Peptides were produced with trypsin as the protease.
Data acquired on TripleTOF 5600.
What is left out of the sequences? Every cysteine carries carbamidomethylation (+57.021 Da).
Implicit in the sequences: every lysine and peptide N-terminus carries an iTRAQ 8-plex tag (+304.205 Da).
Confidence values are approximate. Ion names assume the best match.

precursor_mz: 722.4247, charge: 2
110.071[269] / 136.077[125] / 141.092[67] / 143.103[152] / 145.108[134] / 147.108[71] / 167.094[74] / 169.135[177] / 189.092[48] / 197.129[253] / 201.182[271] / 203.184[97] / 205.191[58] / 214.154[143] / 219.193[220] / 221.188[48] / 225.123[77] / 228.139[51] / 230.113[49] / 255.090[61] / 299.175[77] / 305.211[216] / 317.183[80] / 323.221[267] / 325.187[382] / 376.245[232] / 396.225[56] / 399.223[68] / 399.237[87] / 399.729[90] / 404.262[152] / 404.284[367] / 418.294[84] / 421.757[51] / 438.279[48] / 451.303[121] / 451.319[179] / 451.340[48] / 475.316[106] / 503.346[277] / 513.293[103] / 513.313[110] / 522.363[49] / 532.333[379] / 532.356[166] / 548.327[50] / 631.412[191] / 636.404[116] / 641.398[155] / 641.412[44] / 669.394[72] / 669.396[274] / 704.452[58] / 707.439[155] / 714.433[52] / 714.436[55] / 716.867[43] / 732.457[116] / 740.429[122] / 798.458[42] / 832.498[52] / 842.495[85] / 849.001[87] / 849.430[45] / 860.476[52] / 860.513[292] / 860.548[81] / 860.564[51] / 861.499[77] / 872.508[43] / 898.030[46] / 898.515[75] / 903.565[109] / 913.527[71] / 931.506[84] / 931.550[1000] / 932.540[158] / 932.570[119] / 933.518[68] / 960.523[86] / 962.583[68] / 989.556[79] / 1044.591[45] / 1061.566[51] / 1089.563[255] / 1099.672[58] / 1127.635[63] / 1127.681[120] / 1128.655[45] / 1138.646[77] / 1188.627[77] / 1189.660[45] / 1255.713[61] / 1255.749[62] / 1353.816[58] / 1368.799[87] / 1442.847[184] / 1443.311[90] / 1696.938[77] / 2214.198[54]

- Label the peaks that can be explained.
  305.211	whole tag
317.183	y3+
325.187	int. PVQ
396.225	int. QAPV
399.223	y4-NH3+
404.284	b1+
503.346	b2+
513.313	y5+
631.412	b3+
714.436	b4-H2O+
732.457	b4+
842.495	b5-H2O+
860.513	b5+
913.527	b6-H2O+
931.550	b6+
1127.681	b8+
1255.749	b9+
1368.799	b10+

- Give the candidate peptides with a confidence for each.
  VVQTQAPVQLG 99%